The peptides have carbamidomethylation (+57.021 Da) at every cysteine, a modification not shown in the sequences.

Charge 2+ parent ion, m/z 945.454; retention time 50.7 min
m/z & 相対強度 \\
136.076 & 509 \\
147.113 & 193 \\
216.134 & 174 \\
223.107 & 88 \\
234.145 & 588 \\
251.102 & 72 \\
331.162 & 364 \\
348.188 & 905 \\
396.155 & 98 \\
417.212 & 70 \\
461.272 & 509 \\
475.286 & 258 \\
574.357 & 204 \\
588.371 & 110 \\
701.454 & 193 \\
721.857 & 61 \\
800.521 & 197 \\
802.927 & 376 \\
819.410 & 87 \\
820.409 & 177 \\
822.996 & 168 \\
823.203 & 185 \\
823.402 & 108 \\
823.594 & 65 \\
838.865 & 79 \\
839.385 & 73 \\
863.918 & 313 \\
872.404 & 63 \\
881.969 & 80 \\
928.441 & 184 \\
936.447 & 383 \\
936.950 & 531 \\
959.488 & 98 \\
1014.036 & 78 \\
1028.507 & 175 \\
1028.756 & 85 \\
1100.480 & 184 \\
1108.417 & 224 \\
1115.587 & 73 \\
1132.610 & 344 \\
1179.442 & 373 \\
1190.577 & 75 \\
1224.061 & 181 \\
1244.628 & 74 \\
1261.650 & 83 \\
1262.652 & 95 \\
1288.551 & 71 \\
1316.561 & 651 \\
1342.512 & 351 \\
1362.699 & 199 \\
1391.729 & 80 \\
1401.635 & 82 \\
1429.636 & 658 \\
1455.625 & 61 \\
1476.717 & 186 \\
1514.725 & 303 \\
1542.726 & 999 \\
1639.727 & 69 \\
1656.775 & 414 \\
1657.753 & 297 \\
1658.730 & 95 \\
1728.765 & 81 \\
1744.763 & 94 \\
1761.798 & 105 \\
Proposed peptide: YSYNTEWRSEIINSK
Chance of being right: 99%
Mods: none | Chemical formula: C84H124N22O28 | Cleavages seen: 11 of 14 | Protein match: Transmembrane protein 43 (TMEM43, Q9BTV4) | Taxon: Homo sapiens | Measured neutral mass: 1888.893 Da
Identified fragments: 136.076 imm Y, 147.113 y1, 216.134 y2-H2O, 223.107 a2, 234.145 y2, 251.102 b2, 331.162 y3-NH3, 348.188 y3, 396.155 b3-H2O, 461.272 y4, 574.357 y5, 820.409 y13++, 863.918 y14++, 872.404 b14++, 936.447 p-H2O++, 936.950 p-NH3++, 1100.480 b8, 1115.587 y9-NH3, 1132.610 y9, 1244.628 y10-NH3, 1261.650 y10, 1262.652 y10 isotope, 1288.551 a10, 1316.561 b10, 1362.699 y11, 1401.635 a11, 1429.636 b11, 1514.725 a12, 1542.726 b12, 1639.727 b13-NH3, 1656.775 b13

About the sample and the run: Material from Homo sapiens was analysed. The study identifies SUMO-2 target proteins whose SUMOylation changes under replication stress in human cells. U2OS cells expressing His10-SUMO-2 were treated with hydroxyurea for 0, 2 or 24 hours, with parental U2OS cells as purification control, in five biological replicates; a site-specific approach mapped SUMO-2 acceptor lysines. Recorded for this sample: strain: U2OS; treatment: hydroxyurea; time: 2 h; extract: His10-SUMO-2 conjugate purification (denaturing). Digestion protease: trypsin. Fragmentation method: HCD.